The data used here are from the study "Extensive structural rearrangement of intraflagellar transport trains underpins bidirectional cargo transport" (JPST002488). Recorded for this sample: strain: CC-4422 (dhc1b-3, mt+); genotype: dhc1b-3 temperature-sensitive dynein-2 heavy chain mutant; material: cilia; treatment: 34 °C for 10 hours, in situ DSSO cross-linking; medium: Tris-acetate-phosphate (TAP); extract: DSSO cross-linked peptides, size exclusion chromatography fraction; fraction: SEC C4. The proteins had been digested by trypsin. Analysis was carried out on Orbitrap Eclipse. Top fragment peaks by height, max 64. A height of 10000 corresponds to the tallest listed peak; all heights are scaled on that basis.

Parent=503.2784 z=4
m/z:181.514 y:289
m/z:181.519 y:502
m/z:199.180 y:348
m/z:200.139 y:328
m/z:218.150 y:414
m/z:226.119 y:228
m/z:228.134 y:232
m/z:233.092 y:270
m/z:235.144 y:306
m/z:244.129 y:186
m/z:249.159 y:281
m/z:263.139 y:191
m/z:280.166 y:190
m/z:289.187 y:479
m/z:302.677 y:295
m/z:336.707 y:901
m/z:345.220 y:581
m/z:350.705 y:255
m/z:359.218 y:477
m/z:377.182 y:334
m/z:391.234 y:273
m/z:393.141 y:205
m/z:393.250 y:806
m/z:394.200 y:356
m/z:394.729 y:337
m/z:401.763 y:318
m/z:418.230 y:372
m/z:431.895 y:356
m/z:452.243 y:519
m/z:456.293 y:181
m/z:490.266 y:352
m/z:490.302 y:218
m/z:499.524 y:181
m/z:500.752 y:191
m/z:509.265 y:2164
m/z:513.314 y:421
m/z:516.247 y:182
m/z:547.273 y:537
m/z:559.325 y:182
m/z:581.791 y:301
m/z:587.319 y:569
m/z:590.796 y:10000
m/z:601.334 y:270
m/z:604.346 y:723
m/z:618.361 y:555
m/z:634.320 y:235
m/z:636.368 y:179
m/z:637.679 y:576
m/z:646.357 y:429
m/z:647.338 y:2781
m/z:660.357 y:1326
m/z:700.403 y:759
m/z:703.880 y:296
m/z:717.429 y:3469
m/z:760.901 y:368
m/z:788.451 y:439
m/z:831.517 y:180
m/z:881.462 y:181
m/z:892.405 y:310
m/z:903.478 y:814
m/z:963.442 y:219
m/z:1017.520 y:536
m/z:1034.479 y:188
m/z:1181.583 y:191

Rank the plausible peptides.
VKYVNLIYNDKLEEAAK
Reliability: 0.99

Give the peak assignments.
{"200.139": "y2-H2O", "218.150": "y2", "228.134": "internal NL", "235.144": "internal YV-CO", "244.129": "internal DK", "263.139": "internal YV", "289.187": "y3", "302.677": "b5(2+)", "350.705": "b6-NH3(2+)", "359.218": "b6(2+)", "377.182": "internal YVN", "391.234": "b3", "393.141": "internal YND", "394.200": "y10(3+)", "394.729": "y7(2+)", "418.230": "y4", "431.895": "y11(3+)", "452.243": "y8(2+)", "490.266": "internal YVNL", "490.302": "b4", "500.752": "y9-NH3(2+)", "509.265": "y9(2+)", "547.273": "y5", "581.791": "y10-H2O(2+)", "587.319": "b5-NH3", "590.796": "y10(2+)", "604.346": "b5", "637.679": "y16(3+)", "647.338": "y11(2+)", "660.357": "y6", "700.403": "b6-NH3", "703.880": "y12(2+)", "717.429": "b6", "760.901": "y13(2+)", "788.451": "y7", "903.478": "y8", "1017.520": "y9"}

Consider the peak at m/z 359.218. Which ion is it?
m/z 359.218, ion b6(2+), the first 6 residues (VKYVNL), charge 2+.

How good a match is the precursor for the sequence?
Expected m/z 503.2781; deviation +0.6 ppm.

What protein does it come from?
glutathione transferase (CHLRE_17g742300v5, A0A2K3CRU8), residues 100 to 116.

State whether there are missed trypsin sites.
2; cleavage was missed after K2 and K11.